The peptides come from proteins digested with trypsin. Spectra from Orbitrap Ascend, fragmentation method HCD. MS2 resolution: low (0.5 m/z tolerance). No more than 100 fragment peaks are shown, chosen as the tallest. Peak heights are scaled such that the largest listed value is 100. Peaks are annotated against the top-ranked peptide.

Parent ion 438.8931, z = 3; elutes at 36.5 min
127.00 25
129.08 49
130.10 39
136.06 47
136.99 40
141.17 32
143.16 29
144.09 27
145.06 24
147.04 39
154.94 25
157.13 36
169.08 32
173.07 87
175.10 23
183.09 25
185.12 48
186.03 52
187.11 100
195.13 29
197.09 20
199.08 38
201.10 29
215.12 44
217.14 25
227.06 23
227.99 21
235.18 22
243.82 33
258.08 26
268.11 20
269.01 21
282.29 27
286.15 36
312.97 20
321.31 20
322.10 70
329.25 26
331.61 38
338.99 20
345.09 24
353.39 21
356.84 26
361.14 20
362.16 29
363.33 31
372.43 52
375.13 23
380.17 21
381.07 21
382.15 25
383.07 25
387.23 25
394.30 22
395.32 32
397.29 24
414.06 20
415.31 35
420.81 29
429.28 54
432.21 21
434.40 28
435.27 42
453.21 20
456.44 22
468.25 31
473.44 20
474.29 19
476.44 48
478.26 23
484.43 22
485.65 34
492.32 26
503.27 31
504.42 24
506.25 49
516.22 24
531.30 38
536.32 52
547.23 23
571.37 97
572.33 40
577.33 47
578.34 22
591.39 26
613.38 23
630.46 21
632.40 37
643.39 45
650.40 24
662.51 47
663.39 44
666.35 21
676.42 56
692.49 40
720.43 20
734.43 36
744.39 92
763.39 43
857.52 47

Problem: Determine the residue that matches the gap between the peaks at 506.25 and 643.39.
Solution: Gap of 137.14 observed, consistent with residue mass 137.06 for histidine (H).

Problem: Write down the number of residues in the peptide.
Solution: Its length is 12 residues.

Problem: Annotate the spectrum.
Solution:
136.06,Y immonium
173.07,b2
185.12,y1
286.15,b6++
345.09,b4
429.28,y7++
435.27,y3
506.25,y4
536.32,y9++
571.37,b6
572.33,b6 M+1
643.39,y5
744.39,y6
857.52,y7

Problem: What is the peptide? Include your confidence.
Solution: DGATILTHAYSR[+10.0083]
Confidence: firm

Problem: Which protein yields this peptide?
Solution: Translation initiation factor eIF2B subunit alpha (EIF2B1, Q14232), residues 121 to 132.

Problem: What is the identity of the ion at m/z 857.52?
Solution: The annotation at m/z 857.52 is y7, which stands for the last 7 residues (LTHAYSR), charge 1+.

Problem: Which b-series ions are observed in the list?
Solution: b2, b4 and b6.

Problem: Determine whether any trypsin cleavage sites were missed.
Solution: No, none.